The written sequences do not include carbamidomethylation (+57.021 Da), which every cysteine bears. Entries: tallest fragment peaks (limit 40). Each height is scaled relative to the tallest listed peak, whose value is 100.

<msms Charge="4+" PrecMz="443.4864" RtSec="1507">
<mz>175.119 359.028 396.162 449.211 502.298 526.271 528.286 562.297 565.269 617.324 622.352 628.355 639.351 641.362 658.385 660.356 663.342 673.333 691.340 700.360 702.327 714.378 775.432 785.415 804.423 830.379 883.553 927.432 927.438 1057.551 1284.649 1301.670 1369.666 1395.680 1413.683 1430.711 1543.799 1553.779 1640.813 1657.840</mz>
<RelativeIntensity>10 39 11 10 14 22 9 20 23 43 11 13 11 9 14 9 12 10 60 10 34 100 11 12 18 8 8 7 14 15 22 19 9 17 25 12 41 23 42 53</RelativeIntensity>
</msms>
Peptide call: INLESRPWISERDR
Assignment confidence: 0.90
Could also be: nothing close
Mass error: -0.4 ppm
Cleavages seen: 6 of 13
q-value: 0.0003
Precursor neutral mass: 1769.916 Da
Residues the ladder does not order: S5-E11, R12-D13
What each peak is: y13 = 1657.84, y13-NH3 = 1640.81, y12 = 1543.80, y11-NH3 = 1413.68, y10-NH3 = 1284.65, y10 = 1301.67, b11(2+) = 663.34, y11 = 1430.71, y1 = 175.12

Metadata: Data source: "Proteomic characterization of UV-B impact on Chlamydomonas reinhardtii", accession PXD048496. The sample under study is from Chlamydomonas reinhardtii. The sample: material: cells, membrane-enriched pellet; treatment: control (UV-B blocked); time: 16 h; medium: High Salt Medium. Enzyme: trypsin. The instrument was Q Exactive HF.